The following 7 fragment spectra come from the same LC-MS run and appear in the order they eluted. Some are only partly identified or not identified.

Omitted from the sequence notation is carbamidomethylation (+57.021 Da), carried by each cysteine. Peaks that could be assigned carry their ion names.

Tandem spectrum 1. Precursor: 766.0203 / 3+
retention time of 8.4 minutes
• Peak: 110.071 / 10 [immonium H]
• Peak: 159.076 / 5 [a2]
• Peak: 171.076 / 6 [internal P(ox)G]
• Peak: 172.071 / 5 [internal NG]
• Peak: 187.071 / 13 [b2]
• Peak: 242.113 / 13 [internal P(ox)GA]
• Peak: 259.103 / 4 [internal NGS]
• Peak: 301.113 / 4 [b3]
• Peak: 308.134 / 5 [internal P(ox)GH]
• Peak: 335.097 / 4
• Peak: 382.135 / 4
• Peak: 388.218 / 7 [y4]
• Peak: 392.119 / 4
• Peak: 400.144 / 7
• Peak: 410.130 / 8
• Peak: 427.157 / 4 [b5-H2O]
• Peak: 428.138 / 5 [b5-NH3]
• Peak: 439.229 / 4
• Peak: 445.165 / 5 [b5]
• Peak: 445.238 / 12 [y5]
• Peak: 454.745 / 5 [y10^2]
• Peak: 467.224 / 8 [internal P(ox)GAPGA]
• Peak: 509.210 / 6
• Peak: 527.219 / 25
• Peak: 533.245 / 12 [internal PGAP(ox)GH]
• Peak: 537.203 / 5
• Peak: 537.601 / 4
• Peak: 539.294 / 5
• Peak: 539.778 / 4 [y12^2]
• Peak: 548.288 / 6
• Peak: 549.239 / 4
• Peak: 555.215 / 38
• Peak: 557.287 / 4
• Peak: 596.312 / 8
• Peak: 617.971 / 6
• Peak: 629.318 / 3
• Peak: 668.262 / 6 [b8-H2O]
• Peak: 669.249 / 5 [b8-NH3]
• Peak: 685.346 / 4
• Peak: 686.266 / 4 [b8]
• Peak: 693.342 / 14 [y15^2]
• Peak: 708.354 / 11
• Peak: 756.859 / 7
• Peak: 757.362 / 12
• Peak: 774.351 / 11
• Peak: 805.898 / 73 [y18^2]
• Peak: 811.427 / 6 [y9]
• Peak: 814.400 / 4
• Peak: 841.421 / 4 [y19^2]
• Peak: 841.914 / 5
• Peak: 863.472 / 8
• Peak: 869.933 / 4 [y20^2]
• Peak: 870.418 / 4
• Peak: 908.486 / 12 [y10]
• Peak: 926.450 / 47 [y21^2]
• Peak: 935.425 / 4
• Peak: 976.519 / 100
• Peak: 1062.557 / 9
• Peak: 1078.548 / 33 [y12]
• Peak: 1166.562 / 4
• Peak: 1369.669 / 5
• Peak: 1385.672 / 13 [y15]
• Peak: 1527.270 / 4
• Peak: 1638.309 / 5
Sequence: GENGSP(ox)GAPGAP(ox)GHP(ox)GPP(ox)GPVGPSGK
Estimated probability: 0.70

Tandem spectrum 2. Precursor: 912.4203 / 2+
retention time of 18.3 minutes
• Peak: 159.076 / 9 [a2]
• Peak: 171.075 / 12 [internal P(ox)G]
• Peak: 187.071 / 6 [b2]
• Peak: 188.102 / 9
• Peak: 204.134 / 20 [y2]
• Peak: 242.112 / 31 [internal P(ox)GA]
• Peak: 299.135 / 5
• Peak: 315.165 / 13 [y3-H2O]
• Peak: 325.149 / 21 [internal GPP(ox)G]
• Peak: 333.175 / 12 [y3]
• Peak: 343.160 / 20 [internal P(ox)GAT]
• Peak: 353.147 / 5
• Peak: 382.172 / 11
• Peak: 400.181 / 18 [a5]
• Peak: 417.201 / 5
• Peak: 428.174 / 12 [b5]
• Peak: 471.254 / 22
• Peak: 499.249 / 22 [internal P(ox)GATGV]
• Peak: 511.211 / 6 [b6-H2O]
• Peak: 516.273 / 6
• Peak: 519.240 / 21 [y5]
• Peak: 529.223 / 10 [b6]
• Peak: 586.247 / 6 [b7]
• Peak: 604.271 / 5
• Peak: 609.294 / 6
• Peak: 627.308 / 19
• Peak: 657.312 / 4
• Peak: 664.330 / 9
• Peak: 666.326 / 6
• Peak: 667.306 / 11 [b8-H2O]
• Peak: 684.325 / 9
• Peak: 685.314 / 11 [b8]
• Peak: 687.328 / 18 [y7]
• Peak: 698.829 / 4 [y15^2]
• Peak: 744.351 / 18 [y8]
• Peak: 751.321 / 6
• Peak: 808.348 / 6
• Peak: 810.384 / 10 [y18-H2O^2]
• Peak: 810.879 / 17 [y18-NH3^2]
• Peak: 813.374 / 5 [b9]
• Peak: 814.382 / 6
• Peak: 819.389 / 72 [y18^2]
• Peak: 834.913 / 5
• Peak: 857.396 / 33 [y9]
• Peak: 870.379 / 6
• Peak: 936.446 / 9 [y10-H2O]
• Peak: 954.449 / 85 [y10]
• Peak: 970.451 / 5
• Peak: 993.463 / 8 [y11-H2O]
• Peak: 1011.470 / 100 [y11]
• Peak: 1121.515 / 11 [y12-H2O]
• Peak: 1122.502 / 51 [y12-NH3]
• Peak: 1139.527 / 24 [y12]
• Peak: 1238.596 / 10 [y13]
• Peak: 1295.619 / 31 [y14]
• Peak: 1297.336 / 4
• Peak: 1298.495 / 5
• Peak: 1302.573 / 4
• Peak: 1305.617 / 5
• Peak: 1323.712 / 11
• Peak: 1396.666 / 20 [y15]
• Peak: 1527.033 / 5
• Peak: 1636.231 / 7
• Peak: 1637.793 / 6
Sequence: GEP(ox)GATGVQGPP(ox)GPAGEEGK
Estimated probability: 0.70

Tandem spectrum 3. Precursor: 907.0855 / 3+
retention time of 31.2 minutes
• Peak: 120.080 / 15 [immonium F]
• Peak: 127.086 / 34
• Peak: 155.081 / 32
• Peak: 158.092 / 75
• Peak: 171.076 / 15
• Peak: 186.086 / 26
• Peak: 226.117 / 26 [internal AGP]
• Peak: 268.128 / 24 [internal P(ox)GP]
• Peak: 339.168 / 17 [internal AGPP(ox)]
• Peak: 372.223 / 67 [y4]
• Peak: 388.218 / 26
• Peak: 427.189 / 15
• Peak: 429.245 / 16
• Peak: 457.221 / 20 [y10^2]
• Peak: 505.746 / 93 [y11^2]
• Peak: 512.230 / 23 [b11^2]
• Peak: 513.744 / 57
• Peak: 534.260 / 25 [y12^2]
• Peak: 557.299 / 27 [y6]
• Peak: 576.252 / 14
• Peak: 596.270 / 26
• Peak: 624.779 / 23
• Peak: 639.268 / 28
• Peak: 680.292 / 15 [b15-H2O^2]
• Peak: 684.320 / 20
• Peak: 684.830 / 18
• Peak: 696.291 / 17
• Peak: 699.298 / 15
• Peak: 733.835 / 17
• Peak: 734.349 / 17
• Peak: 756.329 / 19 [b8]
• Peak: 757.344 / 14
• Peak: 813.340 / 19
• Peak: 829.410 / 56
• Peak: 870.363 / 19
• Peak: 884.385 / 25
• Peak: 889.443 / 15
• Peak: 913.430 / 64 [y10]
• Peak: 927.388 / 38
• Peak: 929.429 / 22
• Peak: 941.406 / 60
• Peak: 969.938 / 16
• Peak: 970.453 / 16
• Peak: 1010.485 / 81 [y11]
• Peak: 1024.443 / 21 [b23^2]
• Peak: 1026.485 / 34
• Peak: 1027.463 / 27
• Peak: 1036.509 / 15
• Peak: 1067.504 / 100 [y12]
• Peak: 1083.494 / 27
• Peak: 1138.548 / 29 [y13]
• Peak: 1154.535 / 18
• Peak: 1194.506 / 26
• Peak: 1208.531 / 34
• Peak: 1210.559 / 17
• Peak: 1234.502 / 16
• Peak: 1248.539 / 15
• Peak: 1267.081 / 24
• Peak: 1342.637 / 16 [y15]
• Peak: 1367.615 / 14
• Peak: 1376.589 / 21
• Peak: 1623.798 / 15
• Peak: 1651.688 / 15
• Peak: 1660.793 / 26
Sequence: GAP(ox)GDRGEP(ox)GPP(ox)GP(ox)AGFAGPP(ox)GADGQPGAK
Estimated probability: 0.25
Other possibilities: GAP(ox)GDRGEP(ox)GP(ox)P(ox)GPAGFAGPP(ox)GADGQPGAK (confidence 0.10)
These differ only in where the modification sits.

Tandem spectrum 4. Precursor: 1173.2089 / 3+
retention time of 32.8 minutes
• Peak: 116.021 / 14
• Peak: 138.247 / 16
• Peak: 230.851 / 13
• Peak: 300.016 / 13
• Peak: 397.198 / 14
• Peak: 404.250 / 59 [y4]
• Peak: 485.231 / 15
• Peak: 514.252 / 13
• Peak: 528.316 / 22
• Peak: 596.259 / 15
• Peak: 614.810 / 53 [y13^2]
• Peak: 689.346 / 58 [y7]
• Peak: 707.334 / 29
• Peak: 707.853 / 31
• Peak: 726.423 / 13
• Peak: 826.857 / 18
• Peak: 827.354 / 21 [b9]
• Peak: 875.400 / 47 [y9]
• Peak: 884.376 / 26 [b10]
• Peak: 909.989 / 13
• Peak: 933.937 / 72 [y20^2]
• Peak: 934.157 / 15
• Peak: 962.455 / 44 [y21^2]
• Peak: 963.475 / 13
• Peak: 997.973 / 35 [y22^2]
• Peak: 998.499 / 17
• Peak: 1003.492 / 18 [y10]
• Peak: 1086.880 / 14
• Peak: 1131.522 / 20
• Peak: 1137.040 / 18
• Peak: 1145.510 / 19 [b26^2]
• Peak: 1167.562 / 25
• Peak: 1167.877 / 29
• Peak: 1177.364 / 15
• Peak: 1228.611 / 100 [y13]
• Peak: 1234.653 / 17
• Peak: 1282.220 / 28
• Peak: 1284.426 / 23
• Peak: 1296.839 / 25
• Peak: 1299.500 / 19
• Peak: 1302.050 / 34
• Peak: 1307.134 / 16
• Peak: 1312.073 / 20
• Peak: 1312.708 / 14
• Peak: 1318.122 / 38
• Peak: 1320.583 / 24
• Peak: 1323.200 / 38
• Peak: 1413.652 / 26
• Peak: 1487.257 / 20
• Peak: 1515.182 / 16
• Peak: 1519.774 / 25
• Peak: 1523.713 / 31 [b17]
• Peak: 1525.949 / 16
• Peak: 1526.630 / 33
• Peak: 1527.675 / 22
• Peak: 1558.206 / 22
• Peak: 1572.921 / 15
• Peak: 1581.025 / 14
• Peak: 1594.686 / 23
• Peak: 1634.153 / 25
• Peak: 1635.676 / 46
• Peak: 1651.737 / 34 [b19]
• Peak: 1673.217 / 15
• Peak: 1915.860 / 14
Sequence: GAP(ox)GDRGEAGPP(ox)GPAGFAGPP(ox)GADGQPGAKGEP(ox)GDTGVK
Estimated probability: 0.35

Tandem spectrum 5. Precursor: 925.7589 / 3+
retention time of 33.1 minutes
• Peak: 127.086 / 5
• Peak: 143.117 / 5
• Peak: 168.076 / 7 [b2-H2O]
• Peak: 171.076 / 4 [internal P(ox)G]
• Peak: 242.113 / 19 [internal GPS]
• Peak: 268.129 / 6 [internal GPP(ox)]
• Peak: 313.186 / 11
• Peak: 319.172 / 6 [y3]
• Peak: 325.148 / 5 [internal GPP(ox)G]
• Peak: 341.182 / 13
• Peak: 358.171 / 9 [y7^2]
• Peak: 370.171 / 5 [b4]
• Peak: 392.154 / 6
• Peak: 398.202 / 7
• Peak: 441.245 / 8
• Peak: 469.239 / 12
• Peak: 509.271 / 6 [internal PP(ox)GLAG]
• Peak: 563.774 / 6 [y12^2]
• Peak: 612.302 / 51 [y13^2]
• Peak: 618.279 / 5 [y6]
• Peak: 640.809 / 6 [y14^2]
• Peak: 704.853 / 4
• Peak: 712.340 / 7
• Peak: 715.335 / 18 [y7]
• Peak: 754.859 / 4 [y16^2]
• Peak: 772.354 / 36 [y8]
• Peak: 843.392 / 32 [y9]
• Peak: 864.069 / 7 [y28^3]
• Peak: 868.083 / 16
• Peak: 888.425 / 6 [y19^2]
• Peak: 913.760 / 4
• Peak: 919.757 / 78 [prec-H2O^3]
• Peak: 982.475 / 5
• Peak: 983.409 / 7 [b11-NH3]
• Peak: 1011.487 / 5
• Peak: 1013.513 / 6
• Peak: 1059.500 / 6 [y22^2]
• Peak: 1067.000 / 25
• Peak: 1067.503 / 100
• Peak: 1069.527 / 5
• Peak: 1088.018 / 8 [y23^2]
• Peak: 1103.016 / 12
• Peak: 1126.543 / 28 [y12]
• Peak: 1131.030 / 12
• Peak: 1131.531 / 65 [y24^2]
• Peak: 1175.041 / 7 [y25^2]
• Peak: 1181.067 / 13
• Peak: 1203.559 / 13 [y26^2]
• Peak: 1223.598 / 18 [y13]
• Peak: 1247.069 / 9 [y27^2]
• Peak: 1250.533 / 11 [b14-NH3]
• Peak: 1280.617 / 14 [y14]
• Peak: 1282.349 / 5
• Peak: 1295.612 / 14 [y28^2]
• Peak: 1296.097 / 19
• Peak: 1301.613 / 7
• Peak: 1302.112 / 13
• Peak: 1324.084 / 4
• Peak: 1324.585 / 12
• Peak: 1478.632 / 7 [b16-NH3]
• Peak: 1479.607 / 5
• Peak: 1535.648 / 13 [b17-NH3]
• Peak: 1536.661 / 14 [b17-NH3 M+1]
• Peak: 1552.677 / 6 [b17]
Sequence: QGPSGSSGERGPP(ox)GPMGPP(ox)GLAGPP(ox)GESGR
Estimated probability: 0.70

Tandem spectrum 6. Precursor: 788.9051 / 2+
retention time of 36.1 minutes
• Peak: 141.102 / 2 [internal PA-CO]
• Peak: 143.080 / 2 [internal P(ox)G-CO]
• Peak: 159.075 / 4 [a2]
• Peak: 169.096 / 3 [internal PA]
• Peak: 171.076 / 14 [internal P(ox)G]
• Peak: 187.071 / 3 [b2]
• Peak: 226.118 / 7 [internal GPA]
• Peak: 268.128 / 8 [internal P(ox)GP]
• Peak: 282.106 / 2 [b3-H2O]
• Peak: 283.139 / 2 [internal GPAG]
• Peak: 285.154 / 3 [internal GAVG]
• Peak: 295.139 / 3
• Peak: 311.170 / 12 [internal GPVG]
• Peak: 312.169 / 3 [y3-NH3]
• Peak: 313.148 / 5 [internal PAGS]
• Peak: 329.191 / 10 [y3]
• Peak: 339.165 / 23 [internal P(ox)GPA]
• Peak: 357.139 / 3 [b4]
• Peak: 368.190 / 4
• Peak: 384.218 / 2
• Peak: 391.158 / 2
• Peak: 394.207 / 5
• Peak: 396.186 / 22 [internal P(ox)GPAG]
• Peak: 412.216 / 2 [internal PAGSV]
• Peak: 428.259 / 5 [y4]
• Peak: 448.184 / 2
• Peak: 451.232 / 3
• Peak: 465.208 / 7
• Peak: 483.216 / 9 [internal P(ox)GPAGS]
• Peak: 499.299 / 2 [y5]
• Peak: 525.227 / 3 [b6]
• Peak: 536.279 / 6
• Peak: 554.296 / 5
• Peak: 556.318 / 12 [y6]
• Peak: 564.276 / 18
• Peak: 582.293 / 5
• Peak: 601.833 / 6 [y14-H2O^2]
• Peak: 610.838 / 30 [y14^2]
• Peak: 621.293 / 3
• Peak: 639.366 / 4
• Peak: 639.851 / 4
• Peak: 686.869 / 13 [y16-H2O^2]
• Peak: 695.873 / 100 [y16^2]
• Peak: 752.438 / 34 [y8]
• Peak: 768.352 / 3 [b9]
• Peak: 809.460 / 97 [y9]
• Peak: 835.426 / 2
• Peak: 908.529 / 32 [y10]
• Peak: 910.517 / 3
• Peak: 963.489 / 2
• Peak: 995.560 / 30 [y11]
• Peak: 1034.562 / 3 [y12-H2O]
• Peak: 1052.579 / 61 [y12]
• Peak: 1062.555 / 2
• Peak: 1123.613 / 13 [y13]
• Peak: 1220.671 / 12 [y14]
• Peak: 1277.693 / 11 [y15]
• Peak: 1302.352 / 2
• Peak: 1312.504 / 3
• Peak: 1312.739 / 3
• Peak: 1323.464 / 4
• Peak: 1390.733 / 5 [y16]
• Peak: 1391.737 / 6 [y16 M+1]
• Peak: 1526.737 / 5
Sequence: GEP(ox)GPAGSVGPVGAVGPR
Estimated probability: 0.90
Modifications: oxidation on P3
Formula: C67H109N21O23
Theoretical neutral mass: 1575.8005 Da
Share of listed intensity explained: 86%
Order not fixed by the main ion series: G1-E2, P11-V12, G16-R18

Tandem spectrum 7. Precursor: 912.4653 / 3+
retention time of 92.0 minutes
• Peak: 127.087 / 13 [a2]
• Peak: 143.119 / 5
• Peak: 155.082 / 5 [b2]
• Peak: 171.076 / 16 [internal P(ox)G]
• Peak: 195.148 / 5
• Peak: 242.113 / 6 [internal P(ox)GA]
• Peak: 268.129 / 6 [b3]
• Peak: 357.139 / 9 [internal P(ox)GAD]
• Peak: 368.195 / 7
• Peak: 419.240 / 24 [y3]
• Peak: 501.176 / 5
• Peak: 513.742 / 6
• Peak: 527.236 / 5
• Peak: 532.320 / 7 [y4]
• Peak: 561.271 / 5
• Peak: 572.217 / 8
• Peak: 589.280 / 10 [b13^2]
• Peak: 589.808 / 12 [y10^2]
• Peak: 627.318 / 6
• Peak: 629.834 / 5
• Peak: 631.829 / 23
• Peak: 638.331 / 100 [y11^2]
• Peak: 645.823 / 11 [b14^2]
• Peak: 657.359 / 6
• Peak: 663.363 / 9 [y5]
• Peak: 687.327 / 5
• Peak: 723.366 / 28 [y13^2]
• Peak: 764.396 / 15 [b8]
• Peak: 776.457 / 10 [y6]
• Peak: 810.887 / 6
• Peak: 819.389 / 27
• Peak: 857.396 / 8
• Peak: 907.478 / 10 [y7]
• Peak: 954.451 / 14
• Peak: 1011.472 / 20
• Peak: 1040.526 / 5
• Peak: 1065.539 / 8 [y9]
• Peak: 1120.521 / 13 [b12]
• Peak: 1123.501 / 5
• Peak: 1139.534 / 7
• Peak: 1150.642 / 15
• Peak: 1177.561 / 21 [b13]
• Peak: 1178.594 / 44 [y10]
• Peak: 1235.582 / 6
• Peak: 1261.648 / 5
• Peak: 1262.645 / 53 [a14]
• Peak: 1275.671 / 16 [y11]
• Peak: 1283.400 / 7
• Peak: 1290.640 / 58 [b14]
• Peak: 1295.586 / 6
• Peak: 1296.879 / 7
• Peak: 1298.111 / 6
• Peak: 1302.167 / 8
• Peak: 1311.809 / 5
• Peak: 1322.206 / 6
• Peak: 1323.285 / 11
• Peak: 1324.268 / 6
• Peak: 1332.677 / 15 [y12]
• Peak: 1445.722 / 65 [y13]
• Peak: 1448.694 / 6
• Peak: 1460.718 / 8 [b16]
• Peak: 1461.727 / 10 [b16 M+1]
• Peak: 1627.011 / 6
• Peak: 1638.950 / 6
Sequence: GPP(ox)GRP(ox)GLP(ox)GADGLP(ox)GPP(ox)GTMLMLPFR
Estimated probability: 0.30
Other possibilities: GP(ox)PGRP(ox)GLP(ox)GADGLP(ox)GPP(ox)GTMLMLPFR (confidence 0.05)
These differ only in where the modification sits.

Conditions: The proteins had been digested by trypsin. Measured on LTQ Orbitrap Velos.